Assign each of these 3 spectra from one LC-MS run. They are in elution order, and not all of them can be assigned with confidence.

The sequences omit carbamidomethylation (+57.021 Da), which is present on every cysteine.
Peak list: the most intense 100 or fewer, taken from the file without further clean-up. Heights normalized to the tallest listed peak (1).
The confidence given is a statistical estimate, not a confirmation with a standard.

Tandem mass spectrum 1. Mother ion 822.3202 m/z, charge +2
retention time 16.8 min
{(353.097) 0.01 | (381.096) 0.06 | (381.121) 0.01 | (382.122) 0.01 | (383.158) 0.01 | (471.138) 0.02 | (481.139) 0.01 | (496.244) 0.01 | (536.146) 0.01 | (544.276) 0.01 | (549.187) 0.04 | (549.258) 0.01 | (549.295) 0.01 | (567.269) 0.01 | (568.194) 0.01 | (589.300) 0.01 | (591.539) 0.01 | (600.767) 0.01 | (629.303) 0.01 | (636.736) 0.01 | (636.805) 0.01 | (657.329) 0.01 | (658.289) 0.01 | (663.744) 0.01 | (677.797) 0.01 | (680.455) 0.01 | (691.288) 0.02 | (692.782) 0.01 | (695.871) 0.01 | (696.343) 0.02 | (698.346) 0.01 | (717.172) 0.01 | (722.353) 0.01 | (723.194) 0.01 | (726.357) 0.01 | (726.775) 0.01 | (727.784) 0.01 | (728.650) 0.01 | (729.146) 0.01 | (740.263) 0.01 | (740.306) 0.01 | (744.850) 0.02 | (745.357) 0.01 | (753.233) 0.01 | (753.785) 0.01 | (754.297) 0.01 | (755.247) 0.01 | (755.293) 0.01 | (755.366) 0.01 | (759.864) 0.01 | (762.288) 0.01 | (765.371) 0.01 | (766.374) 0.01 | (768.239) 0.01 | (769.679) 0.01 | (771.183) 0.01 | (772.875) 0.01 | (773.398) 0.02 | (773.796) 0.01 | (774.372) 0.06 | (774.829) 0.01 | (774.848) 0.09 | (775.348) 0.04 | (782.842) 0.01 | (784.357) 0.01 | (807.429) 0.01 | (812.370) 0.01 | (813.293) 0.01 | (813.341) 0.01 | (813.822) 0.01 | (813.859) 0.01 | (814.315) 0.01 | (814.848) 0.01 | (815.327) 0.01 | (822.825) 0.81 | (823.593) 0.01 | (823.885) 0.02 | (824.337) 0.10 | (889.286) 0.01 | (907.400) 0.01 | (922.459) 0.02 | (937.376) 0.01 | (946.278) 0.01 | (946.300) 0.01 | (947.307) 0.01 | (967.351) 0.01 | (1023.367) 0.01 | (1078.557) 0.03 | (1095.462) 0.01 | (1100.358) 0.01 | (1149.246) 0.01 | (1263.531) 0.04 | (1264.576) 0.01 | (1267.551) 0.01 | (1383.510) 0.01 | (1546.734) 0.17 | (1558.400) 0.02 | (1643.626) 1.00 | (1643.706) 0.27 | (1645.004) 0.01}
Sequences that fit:
* HY(+79.97)PAPY(+79.97)GPGPGQDK (about even, 60%)
What each peak is:
544.276: y5
698.346: y7
755.366: y8
1095.462: y10
1263.531: y12
753.785: y13++
381.096: b2
549.187: b4
946.300: b7
1100.358: b9
740.263: b13-H2O++
353.097: a2
1643.626: precursor
947.307: b7 iso1

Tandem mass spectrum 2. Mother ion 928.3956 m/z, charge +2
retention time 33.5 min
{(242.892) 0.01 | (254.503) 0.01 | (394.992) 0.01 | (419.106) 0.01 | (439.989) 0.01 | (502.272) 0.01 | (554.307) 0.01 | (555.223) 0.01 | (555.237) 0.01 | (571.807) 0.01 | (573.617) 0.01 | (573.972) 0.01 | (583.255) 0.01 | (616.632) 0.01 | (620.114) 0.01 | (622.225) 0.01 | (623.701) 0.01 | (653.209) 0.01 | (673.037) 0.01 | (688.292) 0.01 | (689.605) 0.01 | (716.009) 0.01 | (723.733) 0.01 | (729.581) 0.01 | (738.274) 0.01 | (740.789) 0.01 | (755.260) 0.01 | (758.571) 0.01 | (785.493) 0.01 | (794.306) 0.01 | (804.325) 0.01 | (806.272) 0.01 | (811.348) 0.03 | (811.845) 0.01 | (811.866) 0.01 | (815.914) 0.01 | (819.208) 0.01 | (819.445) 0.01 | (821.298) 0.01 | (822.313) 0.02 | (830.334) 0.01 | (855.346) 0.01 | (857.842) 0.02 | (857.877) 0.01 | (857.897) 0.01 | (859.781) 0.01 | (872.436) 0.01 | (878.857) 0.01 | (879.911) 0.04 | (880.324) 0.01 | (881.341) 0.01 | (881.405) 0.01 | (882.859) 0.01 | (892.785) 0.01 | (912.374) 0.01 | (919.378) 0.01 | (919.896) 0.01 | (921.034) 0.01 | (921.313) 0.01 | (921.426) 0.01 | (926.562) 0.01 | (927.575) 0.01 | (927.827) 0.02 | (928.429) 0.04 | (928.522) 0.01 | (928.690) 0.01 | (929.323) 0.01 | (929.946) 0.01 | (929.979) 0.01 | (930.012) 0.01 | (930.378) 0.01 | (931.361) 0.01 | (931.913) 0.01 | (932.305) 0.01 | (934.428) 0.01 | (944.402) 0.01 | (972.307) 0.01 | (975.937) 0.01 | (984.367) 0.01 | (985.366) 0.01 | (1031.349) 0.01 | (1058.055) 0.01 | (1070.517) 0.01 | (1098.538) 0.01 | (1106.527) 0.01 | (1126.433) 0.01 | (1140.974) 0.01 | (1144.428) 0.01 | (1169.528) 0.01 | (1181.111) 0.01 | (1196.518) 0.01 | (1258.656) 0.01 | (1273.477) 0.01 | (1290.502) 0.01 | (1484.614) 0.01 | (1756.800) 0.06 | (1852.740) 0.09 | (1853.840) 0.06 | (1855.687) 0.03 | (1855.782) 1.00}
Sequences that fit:
* AYHNS(+79.97)PAYLAY(+79.97)INAK (less likely, 35%)
* AYHNSPAY(+79.97)LAY(+79.97)INAK (less likely, 25%)
What each peak is for the leading candidate:
872.436: y7
1106.527: y9
1484.614: y12
811.348: y13++
653.209: b5
821.298: b7
984.367: b8
855.346: b14++
555.237: b5-H3PO4
1070.517: b10-H3PO4
919.378: precursor-H2O++
919.896: precursor-NH3++
1855.782: precursor
811.845: y13++ iso1
985.366: b8 iso1

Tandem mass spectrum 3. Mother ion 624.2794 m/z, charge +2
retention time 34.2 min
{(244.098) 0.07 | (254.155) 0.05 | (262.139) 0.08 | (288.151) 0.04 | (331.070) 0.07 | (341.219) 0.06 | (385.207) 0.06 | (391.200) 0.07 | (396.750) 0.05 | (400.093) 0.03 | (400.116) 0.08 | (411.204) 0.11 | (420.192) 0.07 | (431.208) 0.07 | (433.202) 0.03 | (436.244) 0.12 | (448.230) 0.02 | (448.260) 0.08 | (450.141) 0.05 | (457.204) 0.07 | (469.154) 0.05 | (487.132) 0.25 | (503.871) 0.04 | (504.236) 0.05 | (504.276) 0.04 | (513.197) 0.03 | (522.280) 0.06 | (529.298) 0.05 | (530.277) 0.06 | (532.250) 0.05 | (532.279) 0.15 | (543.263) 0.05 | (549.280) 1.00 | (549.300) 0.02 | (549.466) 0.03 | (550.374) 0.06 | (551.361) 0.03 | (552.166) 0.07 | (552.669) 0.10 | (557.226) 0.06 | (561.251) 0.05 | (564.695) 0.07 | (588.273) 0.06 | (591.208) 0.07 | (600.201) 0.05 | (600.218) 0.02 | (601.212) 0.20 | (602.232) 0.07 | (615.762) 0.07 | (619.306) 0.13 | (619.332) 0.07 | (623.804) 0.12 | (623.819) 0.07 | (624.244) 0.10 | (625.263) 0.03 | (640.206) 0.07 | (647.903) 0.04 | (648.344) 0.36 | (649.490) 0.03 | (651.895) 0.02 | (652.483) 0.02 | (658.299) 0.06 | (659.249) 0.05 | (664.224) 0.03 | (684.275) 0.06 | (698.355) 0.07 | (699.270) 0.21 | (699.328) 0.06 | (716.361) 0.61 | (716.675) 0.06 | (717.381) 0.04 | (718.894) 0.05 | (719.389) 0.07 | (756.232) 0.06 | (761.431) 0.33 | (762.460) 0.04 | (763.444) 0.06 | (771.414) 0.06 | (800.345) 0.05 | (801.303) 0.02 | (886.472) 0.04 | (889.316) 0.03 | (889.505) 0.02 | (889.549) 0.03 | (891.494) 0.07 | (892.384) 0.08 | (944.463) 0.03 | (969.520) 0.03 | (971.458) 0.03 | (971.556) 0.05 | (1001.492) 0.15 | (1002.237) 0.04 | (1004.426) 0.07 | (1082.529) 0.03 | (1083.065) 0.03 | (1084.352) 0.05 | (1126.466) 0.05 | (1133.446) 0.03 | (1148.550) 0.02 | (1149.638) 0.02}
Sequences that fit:
* DY(+79.97)QLVTWSR (almost certain, 99%)
What each peak is:
448.230: y3
549.280: y4
648.344: y5
761.431: y6
889.505: y7
487.132: b3
600.201: b4
699.270: b5
431.208: y3-NH3
532.250: y4-NH3
436.244: y7-H2O++
331.070: a2
615.762: precursor-NH3++
341.219: QLV internal

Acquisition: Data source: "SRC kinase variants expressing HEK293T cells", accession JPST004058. Species of origin: Homo sapiens. Experimental condition: strain: HEK293T; material: cell lysate; extract: TiO2 phosphopeptide enrichment. Proteolytic enzyme: trypsin.